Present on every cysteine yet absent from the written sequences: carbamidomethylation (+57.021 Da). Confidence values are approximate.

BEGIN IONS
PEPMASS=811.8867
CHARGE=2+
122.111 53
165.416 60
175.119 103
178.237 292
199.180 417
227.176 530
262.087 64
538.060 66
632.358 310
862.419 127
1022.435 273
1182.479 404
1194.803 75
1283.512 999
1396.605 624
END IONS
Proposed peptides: {"ILLTCCDDGTIWR": "very high"}
Mods: only the fixed ones; Formula: C69H111N19O22S2; Theoretical neutral mass: 1621.7592 Da; Matched intensity: 88%; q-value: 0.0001; Stretches of unproven order: G9-W12
Assigned peaks:
mz,ion
1283.51,y10
1396.61,y11
227.18,b2
199.18,a2
1182.48,y9
632.36,y5
1022.44,y8
862.42,y7
175.12,y1
262.09,internal TC

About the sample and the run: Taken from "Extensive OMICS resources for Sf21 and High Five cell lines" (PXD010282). The study covers Spodoptera frugiperda and Trichoplusia ni. Proteins were subjected to digestion with trypsin. Fragments with a clear isotope pattern were recalculated as singly charged ions.